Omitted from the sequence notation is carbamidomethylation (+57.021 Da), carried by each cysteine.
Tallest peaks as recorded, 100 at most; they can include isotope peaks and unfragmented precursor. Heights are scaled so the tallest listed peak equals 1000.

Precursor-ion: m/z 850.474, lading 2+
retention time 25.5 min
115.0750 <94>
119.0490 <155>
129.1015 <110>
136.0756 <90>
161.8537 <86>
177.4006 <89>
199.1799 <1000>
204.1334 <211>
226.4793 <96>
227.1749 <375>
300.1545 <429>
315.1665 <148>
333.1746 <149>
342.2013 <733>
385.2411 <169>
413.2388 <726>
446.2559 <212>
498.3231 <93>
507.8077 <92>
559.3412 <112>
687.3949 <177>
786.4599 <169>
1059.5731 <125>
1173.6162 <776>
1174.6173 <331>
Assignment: LIDAINSWVQLIEGK selected as M+1 99%
PTMs: none | Explained intensity: 88% | Protein match: Dynein heavy chain, cytoplasmic (dhcA, P34036) | Observed mass: 1698.933 Da (M+1 peak) | Order taken from the database: S7-W8, G14-K15
Matched peaks:
204.1334	y2
333.1746	y3
446.2559	y4
559.3412	y5
687.3949	y6
786.4599	y7
1059.5731	y9
1173.6162	y10
227.1749	b2
342.2013	b3
413.2388	b4
129.1015	y1-H2O
315.1665	y3-H2O
199.1799	a2
385.2411	a4
300.1545	internal-IDA
1174.6173	y10 M+1

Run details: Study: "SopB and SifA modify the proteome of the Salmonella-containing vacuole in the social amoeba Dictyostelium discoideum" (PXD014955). Species listed for the study: Dictyostelium discoideum and Salmonella enterica subsp. enterica serovar Typhimurium str. 14028S. Proteins were digested with trypsin. Fragmentation: HCD; instrument: Q Exactive.